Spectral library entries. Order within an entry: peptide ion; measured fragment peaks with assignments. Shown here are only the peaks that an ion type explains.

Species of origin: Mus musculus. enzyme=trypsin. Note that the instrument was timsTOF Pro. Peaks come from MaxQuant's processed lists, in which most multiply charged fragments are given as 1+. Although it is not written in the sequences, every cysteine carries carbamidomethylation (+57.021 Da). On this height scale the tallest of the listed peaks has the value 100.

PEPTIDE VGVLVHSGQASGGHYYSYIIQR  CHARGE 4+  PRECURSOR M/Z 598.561
270.179 3 int. GVL
341.252 2 a4
350.217 3 int. LVH
369.247 2 b4
416.260 10 y3
529.344 11 y4
692.410 6 b7
779.438 26 y6
942.502 30 y7
1105.566 16 y8
1242.629 9 y9
1258.662 4 a14
1286.656 3 b14
1299.639 3 y10
1356.655 5 y11
1443.699 13 y12
1449.711 2 b15
1514.732 16 y13
1624.780 3 y14-H2O
1642.798 4 y14
1681.800 6 b17-H2O
1699.813 18 b17
1786.846 38 y16
1905.894 15 y17-H2O
1923.906 81 y17
2004.965 4 y18-H2O
2022.972 24 y18
2136.059 28 y19
2235.124 19 y20
2274.132 14 y21-H2O
2292.146 100 y21
ID confidence: 99%

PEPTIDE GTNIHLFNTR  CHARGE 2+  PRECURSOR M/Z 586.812
273.119 3 b3
390.208 4 y3
450.754 3 y7++
523.260 4 b5
537.275 20 y4
577.803 16 precursor-H2O++
636.342 10 b6
650.360 40 y5
787.418 73 y6
900.501 9 y7
1172.612 100 precursor
ID confidence: 99%

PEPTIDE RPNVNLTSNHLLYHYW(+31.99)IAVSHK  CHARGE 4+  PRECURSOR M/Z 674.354
470.272 2 y4
581.314 5 b5
654.395 2 y6
694.400 7 b6
855.443 2 y7-NH3
872.462 2 y7
882.477 2 b8
996.516 4 b9
1035.525 4 y8
1246.661 5 b11
1265.638 3 b21-H2O++
1359.741 7 b12
1522.801 6 b13
1561.807 3 y12
1631.871 2 a14
1659.866 3 b14
1681.871 2 y13-NH3
1698.882 3 y13
2040.991 7 b16
2694.383 100 precursor
ID confidence: 90%